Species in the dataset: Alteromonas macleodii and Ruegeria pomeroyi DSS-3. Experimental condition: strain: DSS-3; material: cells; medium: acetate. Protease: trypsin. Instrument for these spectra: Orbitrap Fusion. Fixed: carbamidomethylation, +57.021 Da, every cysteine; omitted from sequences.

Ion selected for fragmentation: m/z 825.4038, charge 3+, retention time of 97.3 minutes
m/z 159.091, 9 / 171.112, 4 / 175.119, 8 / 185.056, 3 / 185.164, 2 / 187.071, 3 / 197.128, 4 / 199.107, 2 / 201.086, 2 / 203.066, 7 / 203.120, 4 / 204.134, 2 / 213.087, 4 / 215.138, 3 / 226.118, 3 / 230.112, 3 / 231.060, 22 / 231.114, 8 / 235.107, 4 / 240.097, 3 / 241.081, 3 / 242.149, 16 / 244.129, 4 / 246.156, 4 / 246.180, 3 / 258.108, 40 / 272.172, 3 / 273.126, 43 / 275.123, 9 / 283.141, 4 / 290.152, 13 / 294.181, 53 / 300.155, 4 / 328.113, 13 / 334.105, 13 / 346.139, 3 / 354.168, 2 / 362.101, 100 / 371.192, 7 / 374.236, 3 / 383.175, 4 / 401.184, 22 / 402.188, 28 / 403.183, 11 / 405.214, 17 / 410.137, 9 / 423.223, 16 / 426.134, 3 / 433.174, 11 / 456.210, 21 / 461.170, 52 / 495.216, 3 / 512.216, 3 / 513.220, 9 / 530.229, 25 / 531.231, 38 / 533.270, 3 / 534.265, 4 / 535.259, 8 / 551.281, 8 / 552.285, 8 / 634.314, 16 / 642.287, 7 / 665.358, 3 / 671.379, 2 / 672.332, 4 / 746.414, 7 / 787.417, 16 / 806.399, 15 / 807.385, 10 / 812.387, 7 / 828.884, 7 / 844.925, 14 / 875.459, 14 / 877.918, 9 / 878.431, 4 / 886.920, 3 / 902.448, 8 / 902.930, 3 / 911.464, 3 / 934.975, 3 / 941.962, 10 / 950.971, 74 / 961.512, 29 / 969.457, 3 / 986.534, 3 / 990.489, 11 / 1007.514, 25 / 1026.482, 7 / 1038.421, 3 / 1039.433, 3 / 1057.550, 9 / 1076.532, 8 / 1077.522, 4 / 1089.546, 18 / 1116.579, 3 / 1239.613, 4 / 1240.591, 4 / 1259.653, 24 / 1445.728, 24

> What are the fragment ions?
m/z 159.091: immonium W
m/z 203.066: a2
m/z 231.060: b2
m/z 246.180: y2
m/z 328.113: internal PDD
m/z 334.105: a3
m/z 346.139: internal DMV
m/z 362.101: b3
m/z 374.236: y3
m/z 433.174: a4
m/z 456.210: internal PDDK
m/z 461.170: b4
m/z 642.287: internal PDDKW
m/z 746.414: y6
m/z 787.417: y13²⁺
m/z 844.925: y14²⁺
m/z 875.459: y7
m/z 902.448: y15²⁺
m/z 941.962: y16-H2O²⁺
m/z 950.971: y16²⁺
m/z 990.489: y8
m/z 1007.514: y17²⁺
m/z 1089.546: y9
m/z 1259.653: y11
m/z 1445.728: y12

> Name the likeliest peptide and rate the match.
1. DDMVIPDDKWGIVDETRDQVK | confident, 99%

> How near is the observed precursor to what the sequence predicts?
That is an error of +4.1 ppm, since the calculated m/z is 825.4004.

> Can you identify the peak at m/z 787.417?
m/z 787.417 is identified as y13²⁺, representing the last 13 residues (KWGIVDETRDQVK), charge 2+.

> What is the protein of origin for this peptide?
DNA-directed RNA polymerase subunit beta' (rpoC, Q5LMQ6, Ruegeria pomeroyi), residues 643 to 663.

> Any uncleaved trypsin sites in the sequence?
2, on the C-terminal side of K9 and R17.